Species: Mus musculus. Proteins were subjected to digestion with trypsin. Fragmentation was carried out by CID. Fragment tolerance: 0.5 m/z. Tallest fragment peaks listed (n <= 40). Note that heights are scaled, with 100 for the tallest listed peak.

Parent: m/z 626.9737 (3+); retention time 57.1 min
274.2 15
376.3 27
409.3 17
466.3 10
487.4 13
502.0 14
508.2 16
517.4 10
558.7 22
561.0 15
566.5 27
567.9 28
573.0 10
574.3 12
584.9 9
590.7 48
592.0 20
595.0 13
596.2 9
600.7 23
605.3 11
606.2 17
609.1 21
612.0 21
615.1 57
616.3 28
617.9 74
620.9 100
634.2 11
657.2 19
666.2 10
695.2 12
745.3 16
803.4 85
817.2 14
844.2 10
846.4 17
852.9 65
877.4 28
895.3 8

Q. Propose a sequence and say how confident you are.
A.
* (+229.16)-GEQLC(+57.02)SETEENVVR (99%)

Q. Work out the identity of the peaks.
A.
274.2: y2 +VR
487.4: y4 +NV
616.3: y5 +E
745.3: y6 +E
846.4: y7 +T
612.0: y10++ +C(+57.02)SE
517.4: b7++
567.9: b8++ +T
803.4: b12++
852.9: b13++ +V
508.2: b7-H2O++
558.7: b8-H2O++
620.9: p-H2O+++

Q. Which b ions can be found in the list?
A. b7, b8, b12 and b13.